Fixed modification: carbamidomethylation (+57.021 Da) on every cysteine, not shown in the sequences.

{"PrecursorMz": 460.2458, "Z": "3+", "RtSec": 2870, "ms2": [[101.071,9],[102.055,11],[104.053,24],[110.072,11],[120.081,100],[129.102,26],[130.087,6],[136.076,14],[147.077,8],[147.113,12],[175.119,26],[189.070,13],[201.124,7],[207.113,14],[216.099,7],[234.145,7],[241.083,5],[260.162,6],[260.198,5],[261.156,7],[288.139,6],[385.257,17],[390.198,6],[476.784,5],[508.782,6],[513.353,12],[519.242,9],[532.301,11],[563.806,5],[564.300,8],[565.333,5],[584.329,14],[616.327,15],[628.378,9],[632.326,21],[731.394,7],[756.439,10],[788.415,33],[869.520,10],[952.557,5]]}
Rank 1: FSQM(ox)LQDKPLR
Chance of being right: 0.99
Modifications: oxidation on M4 | Theoretical neutral mass: 1377.7075 Da | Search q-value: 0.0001 | Protein: Coiled-coil domain-containing protein 86 (CCDC86, Q9H6F5) | Protein positions: 254-264 | Neutral mass: 1377.716 Da
Peak labels: 101.071 imm. Q | 104.053 imm. M | 120.081 imm. F | 175.119 y1 | 207.113 a2 | 216.099 SQ internal | 385.257 y3 | 476.784 y8-CH4SO 2+ | 508.782 y8 2+ | 513.353 y4 | 563.806 y9-H2O 2+ | 564.300 y9-NH3 2+ | 584.329 y10-CH4SO 2+ | 616.327 y10 2+ | 628.378 y5 | 756.439 y6 | 869.520 y7 | 952.557 y8-CH4SO

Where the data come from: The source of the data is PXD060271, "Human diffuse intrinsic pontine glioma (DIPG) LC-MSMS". Taxonomy: Homo sapiens. Conditions of this sample: material: cells; extract: anti-Flag immunoprecipitation. Proteolytic enzyme: trypsin. The measurements used Q Exactive HF as the mass spectrometer and HCD for fragmentation.